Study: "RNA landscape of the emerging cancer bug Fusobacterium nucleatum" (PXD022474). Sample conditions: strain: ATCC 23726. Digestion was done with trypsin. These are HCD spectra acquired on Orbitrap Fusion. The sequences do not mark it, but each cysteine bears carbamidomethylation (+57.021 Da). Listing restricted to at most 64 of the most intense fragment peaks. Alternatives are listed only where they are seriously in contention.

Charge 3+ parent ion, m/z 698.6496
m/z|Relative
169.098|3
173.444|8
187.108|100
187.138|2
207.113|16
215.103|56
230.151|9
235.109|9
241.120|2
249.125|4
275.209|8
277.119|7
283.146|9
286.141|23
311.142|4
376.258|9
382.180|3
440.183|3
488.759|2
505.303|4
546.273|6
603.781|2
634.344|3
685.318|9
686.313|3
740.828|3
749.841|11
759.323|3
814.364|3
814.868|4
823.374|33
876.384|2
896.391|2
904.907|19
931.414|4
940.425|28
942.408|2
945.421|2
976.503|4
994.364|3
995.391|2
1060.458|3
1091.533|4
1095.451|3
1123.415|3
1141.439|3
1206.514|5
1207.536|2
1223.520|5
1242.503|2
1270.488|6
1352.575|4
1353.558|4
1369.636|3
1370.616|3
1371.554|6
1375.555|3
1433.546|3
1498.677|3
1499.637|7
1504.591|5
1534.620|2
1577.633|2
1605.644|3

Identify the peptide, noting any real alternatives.
DVAYFEYDDRGEEETKK (0.99)

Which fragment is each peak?
187.108 a2+; 207.113 internal AY-CO; 215.103 b2+; 230.151 internal TK; 235.109 internal AY; 249.125 internal FE-CO; 275.209 y2+; 277.119 internal FE; 283.146 internal YF-CO; 286.141 b3+; 311.142 internal YF; 376.258 y3+; 382.180 internal AYF; 440.183 internal YFE; 488.759 y8++; 505.303 y4+; 546.273 y9++; 603.781 y10++; 634.344 y5+; 685.318 y11++; 740.828 y12-H2O++; 749.841 y12++; 814.364 y13-H2O++; 814.868 y13-NH3++; 823.374 y13++; 896.391 y14-NH3++; 904.907 y14++; 931.414 y15-H2O++; 940.425 y15++; 976.503 y8+; 1091.533 y9+; 1369.636 y11+; 1498.677 y12+

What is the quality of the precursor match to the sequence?
m/z (calc) = 698.6481; error = +2.1 ppm.

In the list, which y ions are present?
y2, y3, y4, y5, y8, y9, y10, y11, y12, y13, y14 and y15.

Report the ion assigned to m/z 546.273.
The identity of the m/z 546.273 peak is y9++: the last 9 residues (DRGEEETKK), charge 2+.

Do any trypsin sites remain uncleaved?
2, after R10 and K16.